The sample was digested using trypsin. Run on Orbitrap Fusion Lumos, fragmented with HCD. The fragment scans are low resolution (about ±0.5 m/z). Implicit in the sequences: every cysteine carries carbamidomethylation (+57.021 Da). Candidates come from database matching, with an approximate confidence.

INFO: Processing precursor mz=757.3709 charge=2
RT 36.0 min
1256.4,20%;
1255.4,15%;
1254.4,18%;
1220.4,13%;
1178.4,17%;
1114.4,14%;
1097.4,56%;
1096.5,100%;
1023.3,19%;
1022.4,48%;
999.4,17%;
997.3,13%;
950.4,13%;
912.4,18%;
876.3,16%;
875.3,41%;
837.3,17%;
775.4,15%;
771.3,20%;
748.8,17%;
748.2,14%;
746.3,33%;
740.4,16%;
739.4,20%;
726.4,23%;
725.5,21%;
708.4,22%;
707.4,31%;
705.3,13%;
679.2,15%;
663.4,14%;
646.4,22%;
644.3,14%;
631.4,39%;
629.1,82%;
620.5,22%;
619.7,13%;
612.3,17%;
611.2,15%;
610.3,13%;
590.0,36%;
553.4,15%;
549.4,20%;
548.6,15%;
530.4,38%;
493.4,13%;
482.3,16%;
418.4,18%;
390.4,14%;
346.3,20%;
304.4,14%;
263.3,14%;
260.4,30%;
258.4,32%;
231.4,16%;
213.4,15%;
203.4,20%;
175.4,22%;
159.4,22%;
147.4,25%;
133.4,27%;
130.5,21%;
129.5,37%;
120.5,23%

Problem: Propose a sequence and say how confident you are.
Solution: TGVCPSHESLGELK 0.99

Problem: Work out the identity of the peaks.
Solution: 129.5: y1-18 | 147.4: y1 | 159.4: b2 | 258.4: b3 | 260.4: y2 | 390.4: a4 | 418.4: b4 | 629.1: y11^2 | 646.4: y6 | 739.4: b7 | 748.8: prec-18^2 | 775.4: y7 | 1096.5: y10 | 1097.4: y10 M+1

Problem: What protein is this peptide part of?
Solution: Uncharacterized protein (A0A913XSL4), residues 93 to 106.